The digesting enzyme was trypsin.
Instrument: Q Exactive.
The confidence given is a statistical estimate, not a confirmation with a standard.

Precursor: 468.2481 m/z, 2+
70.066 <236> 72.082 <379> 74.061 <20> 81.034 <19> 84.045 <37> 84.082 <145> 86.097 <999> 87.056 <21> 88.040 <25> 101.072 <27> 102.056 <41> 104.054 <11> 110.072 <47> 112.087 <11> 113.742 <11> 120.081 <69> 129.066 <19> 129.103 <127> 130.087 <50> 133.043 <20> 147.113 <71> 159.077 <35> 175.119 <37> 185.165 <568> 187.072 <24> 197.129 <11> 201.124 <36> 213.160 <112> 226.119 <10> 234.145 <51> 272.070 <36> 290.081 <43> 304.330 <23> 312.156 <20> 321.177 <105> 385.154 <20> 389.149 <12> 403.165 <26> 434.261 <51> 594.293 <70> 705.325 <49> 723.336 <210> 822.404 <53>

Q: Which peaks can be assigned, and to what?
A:
ion	m/z
immonium V	72.082
immonium E-H2O	84.045
immonium K-NH3	84.082
immonium L/I	86.097
immonium E	102.056
y1-H2O	129.103
y1-NH3	130.087
immonium C(cam)	133.043
y1	147.113
a2	185.165
internal LS	201.124
b2	213.160
y2	234.145
internal EC(cam)-H2O	272.070
internal EC(cam)	290.081
y3	321.177
internal EC(cam)L-H2O	385.154
internal VEC(cam)	389.149
internal EC(cam)L	403.165
y4	434.261
y5	594.293
y6-H2O	705.325
y6	723.336
y7	822.404

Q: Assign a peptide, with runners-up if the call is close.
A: LVEC(cam)LSSK
Est. probability: 0.99

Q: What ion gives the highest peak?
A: m/z 86.097 represents immonium L/I, namely the immonium ion of leucine or isoleucine.

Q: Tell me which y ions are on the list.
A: y1, y2, y3, y4, y5, y6 and y7.